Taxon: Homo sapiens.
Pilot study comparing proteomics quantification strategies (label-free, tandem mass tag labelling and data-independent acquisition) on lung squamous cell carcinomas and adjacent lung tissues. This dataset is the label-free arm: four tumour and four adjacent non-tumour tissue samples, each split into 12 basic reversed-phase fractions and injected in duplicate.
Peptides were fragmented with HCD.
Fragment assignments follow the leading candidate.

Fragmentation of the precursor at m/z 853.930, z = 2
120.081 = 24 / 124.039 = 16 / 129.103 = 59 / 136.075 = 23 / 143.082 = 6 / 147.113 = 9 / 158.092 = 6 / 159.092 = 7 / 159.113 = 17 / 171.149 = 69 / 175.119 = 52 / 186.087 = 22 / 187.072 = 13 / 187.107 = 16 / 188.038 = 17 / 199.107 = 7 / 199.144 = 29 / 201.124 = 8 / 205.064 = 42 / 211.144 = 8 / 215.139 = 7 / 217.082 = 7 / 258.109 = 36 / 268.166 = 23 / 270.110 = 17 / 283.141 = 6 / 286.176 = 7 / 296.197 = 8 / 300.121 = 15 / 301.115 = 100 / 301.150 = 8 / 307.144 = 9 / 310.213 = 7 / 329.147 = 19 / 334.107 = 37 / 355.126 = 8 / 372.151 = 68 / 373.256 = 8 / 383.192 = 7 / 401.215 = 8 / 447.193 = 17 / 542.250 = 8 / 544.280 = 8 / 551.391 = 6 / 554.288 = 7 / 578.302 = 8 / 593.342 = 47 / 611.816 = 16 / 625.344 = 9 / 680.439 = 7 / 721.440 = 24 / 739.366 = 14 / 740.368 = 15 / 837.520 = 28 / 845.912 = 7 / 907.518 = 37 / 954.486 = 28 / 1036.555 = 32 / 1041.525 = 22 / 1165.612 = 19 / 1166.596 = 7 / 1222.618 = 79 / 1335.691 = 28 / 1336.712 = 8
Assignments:
175.119 → y1 +R
373.256 → y3 +VV
593.342 → y5 +GY
721.440 → y6 +K
907.518 → y7 +W
1036.555 → y8 +E
1165.612 → y9 +E
1222.618 → y10 +G
611.816 → y10 2+
1335.691 → y11 +L
186.087 → b2 +[Carbamyl]-AA
301.115 → b3 +D
372.151 → b4 +A
542.250 → b6 +LG
158.092 → a2
171.149 → int. VV-CO
187.072 → int. AD
199.144 → int. VV
258.109 → int. ADA
136.075 → immonium Y
159.092 → immonium W
Top candidate: [Carbamyl]-AADALGEEWKGYVVR
Match confidence: 99%
Other contenders: none
Mods: carbamylation on the N-terminus; Monoisotopic mass: 1705.8424 Da; Backbone bonds with an ion: 11 of 14; Observed mass: 1705.845 Da; Residues whose order the peaks leave open: A1-A2, G11-Y12